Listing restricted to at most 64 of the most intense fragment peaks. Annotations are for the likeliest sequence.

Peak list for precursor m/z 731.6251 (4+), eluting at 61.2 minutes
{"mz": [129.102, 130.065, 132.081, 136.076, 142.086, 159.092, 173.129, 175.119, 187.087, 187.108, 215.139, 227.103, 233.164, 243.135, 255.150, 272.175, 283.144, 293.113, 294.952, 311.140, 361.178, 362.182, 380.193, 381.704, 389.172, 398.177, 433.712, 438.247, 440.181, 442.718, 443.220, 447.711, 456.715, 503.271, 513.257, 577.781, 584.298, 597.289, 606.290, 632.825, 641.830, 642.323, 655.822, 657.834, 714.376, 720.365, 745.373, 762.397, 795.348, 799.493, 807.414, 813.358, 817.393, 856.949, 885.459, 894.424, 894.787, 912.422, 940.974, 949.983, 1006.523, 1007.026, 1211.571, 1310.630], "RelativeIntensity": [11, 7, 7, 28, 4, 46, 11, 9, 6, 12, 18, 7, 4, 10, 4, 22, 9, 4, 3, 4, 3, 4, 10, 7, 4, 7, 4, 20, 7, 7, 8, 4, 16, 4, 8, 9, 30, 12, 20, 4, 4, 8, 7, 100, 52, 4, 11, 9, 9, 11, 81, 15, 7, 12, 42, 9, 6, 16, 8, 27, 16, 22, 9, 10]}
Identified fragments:
ion	m/z
Y immonium	136.076
W immonium	159.092
y1	175.119
a2	215.139
b2	243.135
internal FY-28	283.144
internal YE	293.113
internal FY	311.140
b3-18	362.182
b3	380.193
y6^2	381.704
b6-18^2	398.177
y7^2	438.247
internal FYE	440.181
b7-18^2	447.711
b7^2	456.715
b8^2	513.257
b9^2	577.781
y9^2	584.298
b10-18^2	597.289
b10^2	606.290
b11^2	655.822
y10^2	657.834
y11^2	714.376
y6-17	745.373
y6	762.397
b6-18	795.348
y12^2	807.414
b6	813.358
y13^2	856.949
y14^2	885.459
b7	912.422
y15-18^2	940.974
y15^2	949.983
y16^2	1006.523
y16^2 iso1	1007.026
b10	1211.571
b11	1310.630
Matches: {"EIHSC[Carbamidomethyl]K[Carboxymethyl]VLEGVWIFYELPNYRGR": "75%"}
Precursor neutral mass: 2922.471 Da

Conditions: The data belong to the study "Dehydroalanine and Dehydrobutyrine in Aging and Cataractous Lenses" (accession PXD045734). Sample from Homo sapiens. The sample: material: lens fiber cells; extract: urea-insoluble fraction; lens region: outer nucleus. Cleaved with trypsin. Mass spectrometer: Q Exactive. Fragmentation method: HCD.